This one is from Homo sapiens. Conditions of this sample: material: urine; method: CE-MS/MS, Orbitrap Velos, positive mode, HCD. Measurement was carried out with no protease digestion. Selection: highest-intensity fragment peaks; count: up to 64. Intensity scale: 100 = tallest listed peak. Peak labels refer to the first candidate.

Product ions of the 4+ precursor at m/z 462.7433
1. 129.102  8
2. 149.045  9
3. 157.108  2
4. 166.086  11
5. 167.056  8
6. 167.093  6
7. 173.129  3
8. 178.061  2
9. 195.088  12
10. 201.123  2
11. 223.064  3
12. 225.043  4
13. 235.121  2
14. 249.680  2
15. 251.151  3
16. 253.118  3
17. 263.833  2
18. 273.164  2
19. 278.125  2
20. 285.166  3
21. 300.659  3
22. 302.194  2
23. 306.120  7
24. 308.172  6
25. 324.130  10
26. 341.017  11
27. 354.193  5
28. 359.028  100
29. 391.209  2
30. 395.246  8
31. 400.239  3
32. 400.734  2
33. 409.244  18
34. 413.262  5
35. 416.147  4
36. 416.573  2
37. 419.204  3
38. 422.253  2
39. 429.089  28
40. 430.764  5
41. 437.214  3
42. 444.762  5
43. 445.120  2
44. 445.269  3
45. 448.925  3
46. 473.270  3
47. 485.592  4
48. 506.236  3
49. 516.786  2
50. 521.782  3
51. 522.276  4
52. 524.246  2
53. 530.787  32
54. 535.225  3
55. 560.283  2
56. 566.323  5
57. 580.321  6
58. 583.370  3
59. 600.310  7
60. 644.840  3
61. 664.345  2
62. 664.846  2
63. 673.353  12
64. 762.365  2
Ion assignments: b10++ = 530.787, b7++ = 409.244, b13++ = 673.353, y1 = 166.086, EGH internal = 324.130, b3-H2O = 395.246, EGH-H2O internal = 306.120, b11++ = 580.321, GHL internal = 308.172, b8++ = 444.762, b10+++ = 354.193, b3 = 413.262, b10-NH3++ = 522.276, y2 = 253.118, b10-H2O++ = 521.782, b9++ = 473.270, EGHL internal = 437.214, b5 = 583.370, b7-H2O++ = 400.239, b12++ = 644.840, b2 = 285.166, b7-NH3++ = 400.734, b13-NH3++ = 664.846, y5 = 560.283, b13-H2O++ = 664.345, b7+++ = 273.164
Peptide: RQKLGPHAGDVEGHLSF (confidence 0.99)
Modified residues: none
Monoisotopic mass: 1846.9438 Da
Bonds covered: 12 of 16
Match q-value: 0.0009
Protein's organism: Homo sapiens
Order not shown by the fragments: R1-Q2, L4-G5, P6-H7, H14-L15